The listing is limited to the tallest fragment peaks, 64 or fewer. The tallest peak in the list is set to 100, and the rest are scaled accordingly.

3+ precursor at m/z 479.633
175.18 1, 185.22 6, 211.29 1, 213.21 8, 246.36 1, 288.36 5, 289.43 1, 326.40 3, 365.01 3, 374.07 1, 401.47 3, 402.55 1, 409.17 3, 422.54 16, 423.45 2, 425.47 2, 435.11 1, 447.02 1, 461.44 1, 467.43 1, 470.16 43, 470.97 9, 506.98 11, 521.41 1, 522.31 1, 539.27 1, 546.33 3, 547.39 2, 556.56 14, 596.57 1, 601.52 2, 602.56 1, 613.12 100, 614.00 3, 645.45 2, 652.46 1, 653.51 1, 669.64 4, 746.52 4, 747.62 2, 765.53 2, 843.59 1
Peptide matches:
1. VILVGNLGAKPEVK 99%
Modifications: none
Formula: C66H117N17O18
Intensity explained: 56%
Cleavages seen: 5 of 13
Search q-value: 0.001
Order not shown by the fragments: G5-L7, G8-K14
Fragment annotation: y7²⁺ = 365.01, y10²⁺ = 506.98, y11²⁺ = 556.56, y12²⁺ = 613.12, y12³⁺ = 409.17, y13²⁺ = 669.64, b2 = 213.21, b3 = 326.40, b4 = 425.47, a2 = 185.22

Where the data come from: Species listed for the study: Bathymodiolus thermophilus and Bathymodiolus azoricus. Sample details: material: gill tissue. The protease used was trypsin. Fragment tolerance: 0.5 m/z.